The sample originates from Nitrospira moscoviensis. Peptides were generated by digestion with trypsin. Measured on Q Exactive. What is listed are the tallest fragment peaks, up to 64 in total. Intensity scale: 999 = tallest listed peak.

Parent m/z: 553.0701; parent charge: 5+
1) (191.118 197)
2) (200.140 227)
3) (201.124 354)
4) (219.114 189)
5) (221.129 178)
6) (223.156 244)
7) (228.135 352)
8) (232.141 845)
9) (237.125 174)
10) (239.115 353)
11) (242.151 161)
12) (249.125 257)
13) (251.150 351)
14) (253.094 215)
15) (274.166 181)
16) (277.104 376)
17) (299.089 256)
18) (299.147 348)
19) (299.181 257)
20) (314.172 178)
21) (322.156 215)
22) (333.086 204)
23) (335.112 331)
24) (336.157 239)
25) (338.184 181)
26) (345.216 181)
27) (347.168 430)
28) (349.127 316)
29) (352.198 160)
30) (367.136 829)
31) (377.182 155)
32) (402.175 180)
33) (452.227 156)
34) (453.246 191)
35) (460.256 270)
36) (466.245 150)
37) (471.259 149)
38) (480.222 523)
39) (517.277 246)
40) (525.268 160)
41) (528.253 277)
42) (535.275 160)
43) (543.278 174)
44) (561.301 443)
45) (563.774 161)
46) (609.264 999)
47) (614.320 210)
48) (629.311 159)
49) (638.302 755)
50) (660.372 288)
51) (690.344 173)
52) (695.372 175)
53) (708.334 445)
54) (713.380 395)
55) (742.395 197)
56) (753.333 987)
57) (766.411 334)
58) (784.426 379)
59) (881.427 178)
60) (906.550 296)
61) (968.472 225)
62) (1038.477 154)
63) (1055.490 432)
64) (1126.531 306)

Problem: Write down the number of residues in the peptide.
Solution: 22 residues in total.

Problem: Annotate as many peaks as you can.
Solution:
338.184	y2+
349.127	b3-H2O+
352.198	internal THL
367.136	b3+
402.175	internal YTH
452.227	a4+
466.245	internal THLN
480.222	b4+
528.253	y8++
535.275	y13+++
563.774	y9++
609.264	b5+
638.302	y4+
708.334	b6+
753.333	y5+
881.427	y6+
968.472	y7+
1038.477	y8-NH3+
1055.490	y8+
1126.531	y9+

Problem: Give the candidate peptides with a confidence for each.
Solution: NDHIEVWYTHLNLASSKDNWYR
Reliability: very high, 99%

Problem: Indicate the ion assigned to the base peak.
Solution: Ion b5+ is the peak at m/z 609.264: the first 5 residues (NDHIE), charge 1+.